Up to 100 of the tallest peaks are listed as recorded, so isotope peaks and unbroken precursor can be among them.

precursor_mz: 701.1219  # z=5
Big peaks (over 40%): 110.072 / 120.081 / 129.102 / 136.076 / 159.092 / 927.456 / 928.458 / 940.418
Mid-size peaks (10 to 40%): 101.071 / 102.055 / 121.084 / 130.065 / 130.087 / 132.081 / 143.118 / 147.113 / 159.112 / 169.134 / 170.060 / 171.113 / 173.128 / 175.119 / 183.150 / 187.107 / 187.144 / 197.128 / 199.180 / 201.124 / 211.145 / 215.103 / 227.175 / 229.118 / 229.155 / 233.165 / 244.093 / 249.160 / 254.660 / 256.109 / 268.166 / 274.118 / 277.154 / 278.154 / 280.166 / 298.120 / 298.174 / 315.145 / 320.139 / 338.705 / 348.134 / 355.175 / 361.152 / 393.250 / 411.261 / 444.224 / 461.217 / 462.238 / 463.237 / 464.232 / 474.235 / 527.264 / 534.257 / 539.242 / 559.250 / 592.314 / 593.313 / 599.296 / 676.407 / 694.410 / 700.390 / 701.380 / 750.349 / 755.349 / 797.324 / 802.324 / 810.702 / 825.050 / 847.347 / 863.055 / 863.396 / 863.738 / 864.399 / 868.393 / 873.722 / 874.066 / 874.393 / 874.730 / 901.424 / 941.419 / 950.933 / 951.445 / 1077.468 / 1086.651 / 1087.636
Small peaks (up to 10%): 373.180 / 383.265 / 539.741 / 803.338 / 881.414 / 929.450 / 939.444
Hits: {"WSVADQDLDDNLTKDEFTAFLHPEDHPSMK": "99%"}
Chemical formula: C154H225N39O53S
Calculated mass: 3500.5831 Da
Precursor mass error: -2.8 ppm
From protein: Reticulocalbin-3 (scf, Q9W0H8)
Species: Drosophila melanogaster
Observed mass: 3500.573 Da
Labelled peaks: y1 (147.11); y2 (278.15); y4 (462.24); y5 (599.30); y8 (940.42); y9 (1077.47); y9(2+) (539.24); y13(2+) (755.35); y16(2+) (950.93); y22(3+) (863.06); b2 (274.12); b3 (373.18); b4 (444.22); b5 (559.25); b7 (802.32); y1-H2O (129.10); y1-NH3 (130.09); b2-H2O (256.11); b3-H2O (355.18); immonium Q (101.07); immonium E (102.06); immonium H (110.07); immonium F (120.08); immonium W (159.09); immonium F 13C (121.08); y4 13C (463.24); y9(2+) 13C (539.74); y22(3+) 13C (863.40); y8 13C (941.42)

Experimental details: The sample was obtained from Drosophila melanogaster. Digestion protease: trypsin. MS/MS on Q Exactive, fragmentation by HCD.